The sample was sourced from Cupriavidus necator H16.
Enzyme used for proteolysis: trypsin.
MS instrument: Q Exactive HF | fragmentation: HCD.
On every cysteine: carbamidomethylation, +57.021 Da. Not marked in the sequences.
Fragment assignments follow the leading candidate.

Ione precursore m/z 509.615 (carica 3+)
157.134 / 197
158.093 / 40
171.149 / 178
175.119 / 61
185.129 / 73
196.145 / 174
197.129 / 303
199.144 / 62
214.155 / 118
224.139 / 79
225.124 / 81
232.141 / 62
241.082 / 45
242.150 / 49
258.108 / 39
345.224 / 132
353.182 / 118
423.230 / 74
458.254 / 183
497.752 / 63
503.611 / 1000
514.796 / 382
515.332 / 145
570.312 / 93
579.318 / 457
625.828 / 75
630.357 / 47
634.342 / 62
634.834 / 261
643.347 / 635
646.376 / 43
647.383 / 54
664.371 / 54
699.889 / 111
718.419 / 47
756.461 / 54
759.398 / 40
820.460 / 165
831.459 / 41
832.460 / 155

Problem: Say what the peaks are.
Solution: y1 at 175.12, y2 at 232.14, y3 at 345.22, y5 at 515.33, y6 at 630.36, y7 at 759.40, y8²⁺ at 458.25, y9²⁺ at 514.80, y10²⁺ at 579.32, y11²⁺ at 643.35, y12²⁺ at 699.89, b2 at 242.15, y1-NH3 at 158.09, y10-H2O²⁺ at 570.31, y11-H2O²⁺ at 634.34, y11-NH3²⁺ at 634.83, b2-H2O at 224.14, b2-NH3 at 225.12, b3-NH3 at 353.18, b8-H2O²⁺ at 497.75, a2 at 214.16, precursor-H2O³⁺ at 503.61, int QE at 258.11

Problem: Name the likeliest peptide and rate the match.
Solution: QLQELREDGLLGR - near certain, 99%

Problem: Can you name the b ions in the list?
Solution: b2.

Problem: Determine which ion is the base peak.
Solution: What appears at m/z 503.611 is precursor-H2O³⁺, namely the whole peptide after loss of water.

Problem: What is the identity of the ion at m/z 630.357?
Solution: The peak at m/z 630.357 comes from y6, that is, the last 6 residues (DGLLGR), charge 1+.